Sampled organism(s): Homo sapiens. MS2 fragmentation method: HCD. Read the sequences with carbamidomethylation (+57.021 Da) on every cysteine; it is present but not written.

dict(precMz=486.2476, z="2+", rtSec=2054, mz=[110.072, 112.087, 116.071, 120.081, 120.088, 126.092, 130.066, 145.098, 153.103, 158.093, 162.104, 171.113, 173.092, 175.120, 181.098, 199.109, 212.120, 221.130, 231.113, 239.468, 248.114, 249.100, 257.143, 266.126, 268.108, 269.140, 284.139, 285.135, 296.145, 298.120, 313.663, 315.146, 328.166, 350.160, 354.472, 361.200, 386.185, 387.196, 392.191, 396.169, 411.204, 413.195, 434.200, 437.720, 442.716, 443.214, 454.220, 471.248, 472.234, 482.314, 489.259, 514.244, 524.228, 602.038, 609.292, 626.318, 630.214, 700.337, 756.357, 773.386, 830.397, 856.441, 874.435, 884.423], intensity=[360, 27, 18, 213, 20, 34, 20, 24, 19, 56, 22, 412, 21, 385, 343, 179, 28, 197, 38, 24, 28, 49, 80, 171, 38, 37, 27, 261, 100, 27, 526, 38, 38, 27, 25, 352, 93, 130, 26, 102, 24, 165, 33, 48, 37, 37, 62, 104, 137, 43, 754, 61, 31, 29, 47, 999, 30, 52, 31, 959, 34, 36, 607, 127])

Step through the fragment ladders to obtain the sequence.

The 2+ precursor at m/z 486.2476 corresponds to a neutral mass of 970.481 Da.

y series from the C-terminal end, starting value H2O + H+ (19.018):
y1 175.120: +156.102 = R
y2 361.200: +186.080 = W
y3 489.259: +128.059 = Q
y4 626.318: +137.059 = H
y5 773.386: +147.068 = F
y6 874.435: +101.049 = T
Remaining mass between the last y ion and MH+: 97.05 = P

The matched peptide is PTFHQWR, calculated mass 970.477 Da.

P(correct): 99%
Identified fragments: 175.120 [y(1)] | 361.200 [y(2)] | 489.259 [y(3)] | 626.318 [y(4)] | 313.663 [y(4)²⁺] | 773.386 [y(5)] | 387.196 [y(5)²⁺] | 874.435 [y(6)] | 437.720 [y(6)²⁺] | 199.109 [b(2)] | 158.093 [y(1)-NH3] | 471.248 [y(3)-H2O] | 472.234 [y(3)-NH3] | 609.292 [y(4)-NH3] | 756.357 [y(5)-NH3] | 181.098 [b(2)-H2O] | 328.166 [b(3)-H2O] | 171.113 [a(2)] | 257.143 [int. FH-CO] | 266.126 [int. HQ] | 285.135 [int. FH] | 315.146 [int. QW] | 386.185 [int. TFH] | 413.195 [int. FHQ] | 514.244 [int. TFHQ] | 110.072 [immonium H] | 112.087 [immonium R-NH3] | 120.081 [immonium F]